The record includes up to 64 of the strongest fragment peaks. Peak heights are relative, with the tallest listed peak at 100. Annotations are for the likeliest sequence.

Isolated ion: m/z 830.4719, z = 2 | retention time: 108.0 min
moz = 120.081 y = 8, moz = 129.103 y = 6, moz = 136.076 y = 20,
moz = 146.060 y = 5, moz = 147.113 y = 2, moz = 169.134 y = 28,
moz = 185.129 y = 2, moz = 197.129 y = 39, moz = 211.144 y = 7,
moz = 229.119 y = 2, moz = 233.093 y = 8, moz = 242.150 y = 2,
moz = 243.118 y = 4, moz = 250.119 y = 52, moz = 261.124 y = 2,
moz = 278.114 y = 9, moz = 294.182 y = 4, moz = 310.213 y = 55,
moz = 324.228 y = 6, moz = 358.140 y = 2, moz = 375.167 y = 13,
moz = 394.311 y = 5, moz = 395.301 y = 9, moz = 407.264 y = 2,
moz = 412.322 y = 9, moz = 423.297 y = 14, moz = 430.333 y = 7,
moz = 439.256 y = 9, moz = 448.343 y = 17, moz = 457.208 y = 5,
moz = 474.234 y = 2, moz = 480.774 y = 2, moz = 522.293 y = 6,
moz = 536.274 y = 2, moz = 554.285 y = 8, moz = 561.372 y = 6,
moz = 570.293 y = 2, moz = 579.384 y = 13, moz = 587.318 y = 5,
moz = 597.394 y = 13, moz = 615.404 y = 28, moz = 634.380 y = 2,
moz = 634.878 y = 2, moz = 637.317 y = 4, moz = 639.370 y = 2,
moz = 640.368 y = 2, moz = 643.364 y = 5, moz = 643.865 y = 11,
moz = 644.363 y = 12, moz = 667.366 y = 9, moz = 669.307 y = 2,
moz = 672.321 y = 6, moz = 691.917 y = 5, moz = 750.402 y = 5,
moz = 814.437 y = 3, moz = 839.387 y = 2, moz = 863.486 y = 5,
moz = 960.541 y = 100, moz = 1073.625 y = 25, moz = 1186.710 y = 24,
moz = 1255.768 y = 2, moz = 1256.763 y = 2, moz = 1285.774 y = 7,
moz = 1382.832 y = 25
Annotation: 147.11 is y(1), 294.18 is y(2), 407.26 is y(3), 522.29 is y(4), 637.32 is y(5), 750.40 is y(6), 863.49 is y(7), 960.54 is y(8), 480.77 is y(8)^2+, 1073.63 is y(9), 1186.71 is y(10), 1285.77 is y(11), 1382.83 is y(12), 691.92 is y(12)^2+, 278.11 is b(2), 375.17 is b(3), 474.23 is b(4), 587.32 is b(5), 129.10 is y(1)-H2O, 634.88 is y(11)-NH3^2+, 358.14 is b(3)-NH3, 457.21 is b(4)-NH3, 570.29 is b(5)-NH3, 250.12 is a(2), 169.13 is int(PV-CO), 197.13 is int(PV), 211.14 is int(LP), 229.12 is int(LD), 261.12 is int(YP), 310.21 is int(PVL), 324.23 is int(LLP), 423.30 is int(PVLL), 439.26 is int(PLLD), 554.29 is int(PLLDD), 667.37 is int(PLLDDL), 120.08 is imm(F), 136.08 is imm(Y)
Candidate peptides:
* NYPVLLPLLDDLFK | firm
Modifications: none
Molecular formula: C81H126N16O21
Theoretical neutral mass: 1658.9283 Da
Neutral mass: 1658.929 Da
Order not fixed by the main ion series: N1-Y2

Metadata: The origin of the sample is Homo sapiens. Conditions of this sample: material: kidney tissue; method: LC-MS/MS, Q Exactive HF. The peptide ions were fragmented by HCD.